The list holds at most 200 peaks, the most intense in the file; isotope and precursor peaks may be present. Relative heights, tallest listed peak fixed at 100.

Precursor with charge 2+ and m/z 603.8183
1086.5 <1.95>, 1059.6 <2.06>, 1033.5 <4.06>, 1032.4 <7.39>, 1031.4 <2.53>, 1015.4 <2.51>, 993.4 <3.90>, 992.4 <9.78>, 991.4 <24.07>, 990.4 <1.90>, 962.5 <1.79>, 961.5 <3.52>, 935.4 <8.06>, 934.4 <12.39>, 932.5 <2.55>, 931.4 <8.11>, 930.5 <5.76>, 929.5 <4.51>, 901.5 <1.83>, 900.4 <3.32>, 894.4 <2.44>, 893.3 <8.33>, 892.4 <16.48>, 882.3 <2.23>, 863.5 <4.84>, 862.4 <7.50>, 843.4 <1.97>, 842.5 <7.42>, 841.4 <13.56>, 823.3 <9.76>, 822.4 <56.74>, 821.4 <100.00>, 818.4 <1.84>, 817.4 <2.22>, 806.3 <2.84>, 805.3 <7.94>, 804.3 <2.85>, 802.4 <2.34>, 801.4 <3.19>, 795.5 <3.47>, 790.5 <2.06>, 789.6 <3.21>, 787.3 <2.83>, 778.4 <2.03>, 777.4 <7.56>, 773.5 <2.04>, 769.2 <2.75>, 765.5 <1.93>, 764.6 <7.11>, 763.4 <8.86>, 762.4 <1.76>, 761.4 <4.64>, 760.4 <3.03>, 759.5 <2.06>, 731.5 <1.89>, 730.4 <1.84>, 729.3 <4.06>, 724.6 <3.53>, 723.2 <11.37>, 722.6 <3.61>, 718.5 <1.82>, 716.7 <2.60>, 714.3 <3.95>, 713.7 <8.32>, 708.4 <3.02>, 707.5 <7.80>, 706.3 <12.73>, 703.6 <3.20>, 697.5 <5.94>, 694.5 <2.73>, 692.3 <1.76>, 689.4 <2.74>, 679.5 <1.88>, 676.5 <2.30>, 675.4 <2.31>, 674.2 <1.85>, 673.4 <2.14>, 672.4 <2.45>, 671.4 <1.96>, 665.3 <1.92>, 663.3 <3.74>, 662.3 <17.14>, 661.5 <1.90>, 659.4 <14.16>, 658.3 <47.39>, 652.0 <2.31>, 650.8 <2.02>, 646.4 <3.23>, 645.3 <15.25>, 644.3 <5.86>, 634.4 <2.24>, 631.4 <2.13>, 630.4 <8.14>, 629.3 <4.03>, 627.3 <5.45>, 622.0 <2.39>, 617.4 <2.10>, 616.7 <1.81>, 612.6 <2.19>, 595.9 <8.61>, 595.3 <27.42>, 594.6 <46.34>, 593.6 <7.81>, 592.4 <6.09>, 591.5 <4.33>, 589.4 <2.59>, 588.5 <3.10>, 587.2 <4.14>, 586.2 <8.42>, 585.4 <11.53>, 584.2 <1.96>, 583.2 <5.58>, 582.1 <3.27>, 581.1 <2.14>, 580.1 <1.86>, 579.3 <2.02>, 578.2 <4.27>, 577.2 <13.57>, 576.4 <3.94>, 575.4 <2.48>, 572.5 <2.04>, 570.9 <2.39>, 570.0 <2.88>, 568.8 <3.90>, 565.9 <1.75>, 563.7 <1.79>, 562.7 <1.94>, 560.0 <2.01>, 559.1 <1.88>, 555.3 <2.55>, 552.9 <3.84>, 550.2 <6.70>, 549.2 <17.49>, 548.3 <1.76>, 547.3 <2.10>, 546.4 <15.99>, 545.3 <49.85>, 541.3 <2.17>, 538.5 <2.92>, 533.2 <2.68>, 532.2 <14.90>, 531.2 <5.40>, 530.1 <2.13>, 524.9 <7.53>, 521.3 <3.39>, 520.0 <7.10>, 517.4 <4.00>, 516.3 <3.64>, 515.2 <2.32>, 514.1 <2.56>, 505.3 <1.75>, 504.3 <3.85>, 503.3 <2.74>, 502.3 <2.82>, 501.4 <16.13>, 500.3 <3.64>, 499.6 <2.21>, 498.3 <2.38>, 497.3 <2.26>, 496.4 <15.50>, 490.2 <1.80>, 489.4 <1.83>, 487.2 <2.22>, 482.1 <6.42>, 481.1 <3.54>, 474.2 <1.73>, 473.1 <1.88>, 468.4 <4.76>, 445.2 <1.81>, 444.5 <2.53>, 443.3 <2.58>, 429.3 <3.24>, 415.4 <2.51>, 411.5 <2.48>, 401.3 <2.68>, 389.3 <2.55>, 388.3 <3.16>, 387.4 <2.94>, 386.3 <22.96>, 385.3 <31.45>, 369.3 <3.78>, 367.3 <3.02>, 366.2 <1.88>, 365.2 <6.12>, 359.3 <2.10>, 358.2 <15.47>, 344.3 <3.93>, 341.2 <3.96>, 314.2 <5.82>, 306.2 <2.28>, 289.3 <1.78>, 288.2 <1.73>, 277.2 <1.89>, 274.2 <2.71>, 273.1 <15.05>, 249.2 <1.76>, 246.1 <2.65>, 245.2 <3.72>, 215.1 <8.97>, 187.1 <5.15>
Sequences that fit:
1) TGNIYLC[Carbamidomethyl]PIR, probability 99%
PTMs: carbamidomethylation on C7; Calculated mass: 1205.6227 Da; Explained intensity: 36%; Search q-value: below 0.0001; Observed mass: 1205.622 Da; Order taken from the database: T1-N3, P8-R10
Annotation: 821.4 [y6], 545.3 [y4], 658.3 [y5], 594.6 [precursor-H2O(2+)], 385.3 [y3], 549.2 [b5], 662.3 [b6], 546.4 [y4 isotope], 358.2 [a4], 645.3 [b6-NH3], 273.1 [b3], 532.2 [b5-NH3], 659.4 [y5 isotope], 934.4 [y7], 935.4 [y7 isotope], 805.3 [b7-NH3], 550.2 [b5 isotope], 644.3 [b6-H2O], 531.2 [b5-H2O], 663.3 [b6 isotope], 646.4 [b6-NH3 isotope], 806.3 [b7-NH3 isotope], 533.2 [b5-NH3 isotope], 1015.4 [b9-NH3]

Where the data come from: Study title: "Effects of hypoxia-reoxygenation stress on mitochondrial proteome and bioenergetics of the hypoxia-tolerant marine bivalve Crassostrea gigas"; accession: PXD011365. Sampled organism(s): Magallana gigas. Experimental condition: material: gill mitochondria; extract: phosphoprotein-enriched mitochondrial proteins. For digestion, trypsin was used. MS2 resolution: low (0.5 m/z tolerance).